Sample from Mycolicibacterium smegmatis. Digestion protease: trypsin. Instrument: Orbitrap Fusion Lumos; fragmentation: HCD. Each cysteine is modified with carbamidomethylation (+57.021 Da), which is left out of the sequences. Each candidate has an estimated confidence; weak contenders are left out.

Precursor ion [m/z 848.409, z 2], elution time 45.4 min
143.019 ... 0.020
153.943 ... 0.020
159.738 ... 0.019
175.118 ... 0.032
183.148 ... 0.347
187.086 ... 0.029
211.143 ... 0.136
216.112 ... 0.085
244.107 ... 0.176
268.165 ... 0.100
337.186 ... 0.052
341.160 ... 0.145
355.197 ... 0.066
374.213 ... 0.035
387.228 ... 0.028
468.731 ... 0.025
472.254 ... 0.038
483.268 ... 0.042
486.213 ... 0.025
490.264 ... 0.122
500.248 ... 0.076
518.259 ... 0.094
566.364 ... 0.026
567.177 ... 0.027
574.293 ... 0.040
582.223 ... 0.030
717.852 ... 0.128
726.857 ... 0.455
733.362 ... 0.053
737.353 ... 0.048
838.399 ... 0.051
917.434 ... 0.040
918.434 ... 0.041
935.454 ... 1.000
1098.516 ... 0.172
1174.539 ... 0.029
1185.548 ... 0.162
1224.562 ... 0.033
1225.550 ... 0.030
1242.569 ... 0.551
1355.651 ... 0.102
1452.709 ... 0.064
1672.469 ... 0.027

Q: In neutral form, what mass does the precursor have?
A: In daltons, 1694.803, from (m/z − 1.00728) × 2.

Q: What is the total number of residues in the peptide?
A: Number of residues: 15.

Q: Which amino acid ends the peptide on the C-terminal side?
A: Arginine, R.

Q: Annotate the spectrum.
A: 175.118 -> y1, 374.213 -> y3, 574.293 -> y5, 737.353 -> y6, 838.399 -> y7, 935.454 -> y8, 1098.516 -> y9, 1185.548 -> y10, 1242.569 -> y11, 1355.651 -> y12, 1452.709 -> y13, 726.857 -> y13++, 244.107 -> b2, 341.160 -> b3, 918.434 -> y8-NH3, 1224.562 -> y11-H2O, 1225.550 -> y11-NH3, 717.852 -> y13-H2O++, 216.112 -> a2, 183.148 -> int. PI-CO, 211.143 -> int. PI, 268.165 -> int. PIG, 355.197 -> int. PIGS, 518.259 -> int. PIGSY

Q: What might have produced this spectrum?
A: GWPIGSYPTYAEAQR
Assignment confidence: 99%